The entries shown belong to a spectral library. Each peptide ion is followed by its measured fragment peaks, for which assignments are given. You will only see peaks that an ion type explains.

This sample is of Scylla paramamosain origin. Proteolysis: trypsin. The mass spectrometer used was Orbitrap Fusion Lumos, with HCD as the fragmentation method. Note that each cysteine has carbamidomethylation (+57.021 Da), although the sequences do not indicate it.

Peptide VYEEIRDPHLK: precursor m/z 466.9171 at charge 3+
102.06, 55 E immonium
110.07, 359 H immonium
129.10, 148 y1-H2O
130.09, 77 y1-NH3
136.08, 999 Y immonium
147.11, 140 y1
235.14, 252 a2
242.19, 32 y2-H2O
260.20, 161 y2
263.14, 37 b2
348.20, 83 internal PHL
385.22, 90 internal IRD
397.26, 99 y3
422.16, 70 internal YEE
494.31, 270 y4
514.26, 84 internal EIRD
528.28, 36 internal EEIR
Reliability: 99%

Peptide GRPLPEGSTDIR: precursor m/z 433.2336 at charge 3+
112.09, 28 R-NH3 immonium
145.06, 21 internal GS
158.09, 67 y1-NH3
175.12, 315 y1
183.15, 78 internal PL-CO
197.10, 194 b2-NH3
199.11, 75 internal PE-CO
201.12, 55 internal DI-CO
211.14, 22 internal PL
214.13, 172 b2
217.08, 23 internal TD
227.10, 79 internal PE
229.12, 20 internal DI
261.16, 114 b5²⁺
271.18, 83 y2-NH3
284.12, 24 internal PEG
288.20, 999 y2
293.17, 23 b3-H2O
294.16, 28 b3-NH3
311.18, 93 b3
361.14, 27 internal GSTD
386.20, 20 y3-NH3
396.27, 547 a4
403.23, 104 y3
424.27, 822 b4
504.28, 72 y4
591.31, 56 y5
622.37, 90 a6
630.32, 39 y6-H2O
648.33, 244 y6
650.36, 52 b6
679.39, 39 a7
707.38, 47 b7
759.36, 108 y7-H2O
777.37, 85 y7
Reliability: 99%

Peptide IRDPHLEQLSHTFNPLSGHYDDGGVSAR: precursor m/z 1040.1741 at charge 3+
101.07, 69 Q immonium
110.07, 808 H immonium
127.09, 65 b2-NH3²⁺
158.09, 66 y1-NH3
175.12, 258 y1
183.15, 91 internal PL-CO
195.09, 98 internal GH
197.10, 66 internal SH-CO
207.12, 70 internal PH-CO
211.14, 63 internal PL
225.10, 195 internal SH
229.13, 66 y2-NH3
235.12, 248 internal PH
239.11, 93 internal HT
253.17, 228 b2-NH3
270.19, 84 b2
282.12, 129 internal SGH
308.14, 82 internal SHT-H2O
310.17, 100 b5²⁺
316.16, 75 y3-NH3
325.19, 64 internal NPL
326.15, 143 internal SHT
333.19, 63 y3
385.22, 667 b3
431.23, 137 b7²⁺
464.26, 71 b4-H2O
477.24, 92 internal PHLE
495.26, 258 b8²⁺
546.30, 999 y6
586.31, 78 b10-H2O²⁺
591.34, 66 a5
605.30, 97 internal PHLEQ
619.33, 186 b5
661.33, 427 y7
704.42, 118 a6
705.37, 118 b12-H2O²⁺
732.41, 100 b6
776.35, 180 y8
833.46, 69 a7
861.46, 229 b7
939.42, 235 y9
961.52, 102 a8
989.52, 167 b8
1074.61, 279 a9
1076.47, 86 y10
1102.60, 93 b9
1133.50, 170 y11
1161.64, 186 a10
1171.62, 242 b10-H2O
1189.63, 184 b10
1220.53, 280 y12
1430.66, 236 y14
Reliability: 99%